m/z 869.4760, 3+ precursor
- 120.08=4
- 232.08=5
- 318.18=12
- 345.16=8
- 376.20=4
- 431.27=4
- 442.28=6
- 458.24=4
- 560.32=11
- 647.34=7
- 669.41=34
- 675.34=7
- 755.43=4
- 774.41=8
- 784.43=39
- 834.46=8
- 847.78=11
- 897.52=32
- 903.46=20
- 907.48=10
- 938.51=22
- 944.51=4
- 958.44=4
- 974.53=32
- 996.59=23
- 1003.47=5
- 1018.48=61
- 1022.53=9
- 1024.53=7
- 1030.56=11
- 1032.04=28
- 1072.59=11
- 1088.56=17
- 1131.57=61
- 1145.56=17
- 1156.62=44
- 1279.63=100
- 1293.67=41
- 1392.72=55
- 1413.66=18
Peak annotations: 442.28 (y4+), 669.41 (y6+), 784.43 (y7+), 897.52 (y8+), 996.59 (y9+), 1156.62 (y10+), 1293.67 (y11+), 647.34 (y11++), 974.53 (y17++), 1032.04 (y18++), 318.18 (b3+), 431.27 (b4+), 120.08 (F immonium)
Assignment: GLFLIDKEGVLQHC[+57.0215]VIN[+0.9840]NLPLGR
Estimated probability: 98%
Alternative assignments: none
PTMs: carbamidomethylation on C14 and deamidation on N17
Monoisotopic mass: 2605.4050 Da
Matched intensity: 38%
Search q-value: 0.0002

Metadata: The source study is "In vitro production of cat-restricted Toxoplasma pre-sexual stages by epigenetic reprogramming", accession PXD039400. The study's record names Homo sapiens and Toxoplasma gondii RH. The sample: strain: RH AP2XII-1 mAID / AP2XI-2 mAID; material: infected human foreskin fibroblast cells; genotype: AP2XII-1 and AP2XI-2 conditional double knockdown (auxin-inducible degron); treatment: indole-3-acetic acid (AP2 depletion); time: 48 h; medium: DMEM with 10% fetal bovine serum. Cleavage enzyme: trypsin. Tandem mass spectra were obtained on Q Exactive HF.